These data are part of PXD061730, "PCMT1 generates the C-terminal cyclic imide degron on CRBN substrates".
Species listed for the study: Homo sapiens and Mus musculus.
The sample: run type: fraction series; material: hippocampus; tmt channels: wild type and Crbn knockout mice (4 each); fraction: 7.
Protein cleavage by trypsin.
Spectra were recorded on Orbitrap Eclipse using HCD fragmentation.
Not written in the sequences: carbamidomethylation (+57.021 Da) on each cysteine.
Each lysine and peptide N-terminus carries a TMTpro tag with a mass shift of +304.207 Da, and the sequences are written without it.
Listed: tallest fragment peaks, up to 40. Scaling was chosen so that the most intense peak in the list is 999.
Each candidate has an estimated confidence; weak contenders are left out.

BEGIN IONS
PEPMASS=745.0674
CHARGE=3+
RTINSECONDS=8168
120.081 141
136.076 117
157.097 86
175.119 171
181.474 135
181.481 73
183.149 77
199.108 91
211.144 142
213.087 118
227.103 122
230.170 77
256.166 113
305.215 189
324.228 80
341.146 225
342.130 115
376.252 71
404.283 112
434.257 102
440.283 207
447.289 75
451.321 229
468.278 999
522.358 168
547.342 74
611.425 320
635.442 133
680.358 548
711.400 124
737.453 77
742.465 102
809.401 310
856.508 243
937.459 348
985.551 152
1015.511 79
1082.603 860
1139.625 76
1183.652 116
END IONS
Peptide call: YPDEQLTPENMPLILR
Confidence: 99%
Alternative assignments: none close
Modified residues: only the fixed ones | Cleavages seen: 11 of 15 | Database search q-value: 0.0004
Explained peaks:
136.076: Imm-Y
175.119: y1
183.149: internal-PL-CO
199.108: internal-TP
211.144: internal-PL
213.087: internal-PD
227.103: internal-PE
305.215: cleaved tag
324.228: internal-PLI
341.146: internal-PEN
342.130: internal-PDE
440.283: a1
468.278: b1
611.425: y5
680.358: b3
742.465: y6
809.401: b4
856.508: y7
937.459: b5
985.551: y8
1082.603: y9
1183.652: y10